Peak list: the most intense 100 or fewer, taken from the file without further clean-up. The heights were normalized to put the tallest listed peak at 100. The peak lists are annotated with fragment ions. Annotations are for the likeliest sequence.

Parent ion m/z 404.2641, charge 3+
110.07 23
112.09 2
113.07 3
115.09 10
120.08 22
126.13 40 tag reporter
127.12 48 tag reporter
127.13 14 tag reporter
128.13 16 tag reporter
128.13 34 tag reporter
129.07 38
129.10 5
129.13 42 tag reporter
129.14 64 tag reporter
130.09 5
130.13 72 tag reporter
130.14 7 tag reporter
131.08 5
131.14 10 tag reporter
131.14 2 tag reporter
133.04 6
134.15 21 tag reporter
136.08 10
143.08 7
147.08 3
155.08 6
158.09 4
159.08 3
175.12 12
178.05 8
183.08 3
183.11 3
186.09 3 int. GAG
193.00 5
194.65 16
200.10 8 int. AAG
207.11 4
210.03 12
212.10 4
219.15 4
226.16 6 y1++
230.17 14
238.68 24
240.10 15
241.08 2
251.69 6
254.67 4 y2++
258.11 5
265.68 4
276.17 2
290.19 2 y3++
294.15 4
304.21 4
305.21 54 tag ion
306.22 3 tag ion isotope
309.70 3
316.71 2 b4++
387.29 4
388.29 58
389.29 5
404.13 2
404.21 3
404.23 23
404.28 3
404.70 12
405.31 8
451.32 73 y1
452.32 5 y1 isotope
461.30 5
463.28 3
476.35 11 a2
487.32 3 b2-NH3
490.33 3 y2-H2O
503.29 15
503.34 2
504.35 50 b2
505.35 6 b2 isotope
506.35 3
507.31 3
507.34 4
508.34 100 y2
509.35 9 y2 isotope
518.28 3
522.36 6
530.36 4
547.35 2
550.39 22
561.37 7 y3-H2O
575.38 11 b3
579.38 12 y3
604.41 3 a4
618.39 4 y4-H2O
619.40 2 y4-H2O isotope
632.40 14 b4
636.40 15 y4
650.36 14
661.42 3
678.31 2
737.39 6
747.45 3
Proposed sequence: K(tmtpro)AAGAGK(tmtpro), probability 50%
Precursor neutral mass: 1209.770 Da

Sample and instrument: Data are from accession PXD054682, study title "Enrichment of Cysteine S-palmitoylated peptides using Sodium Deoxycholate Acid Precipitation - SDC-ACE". Species in the dataset: Acyrthosiphon pisum and Mus musculus. Sample details: material: tissue membrane protein fraction (pooled TMT mix of six tissues); tmt channels: kidney, heart, brain, liver, brown adipose tissue, white adipose tissue (2 replicates each), tissue mixture; extract: SDC-ACE enriched de-palmitoylated peptides; method: TMTpro labelling, high pH RP fractionation, Orbitrap Exploris 480, HCD; fraction: high pH fraction 04. Protein digestion was performed with trypsin. Fragmentation was done with HCD.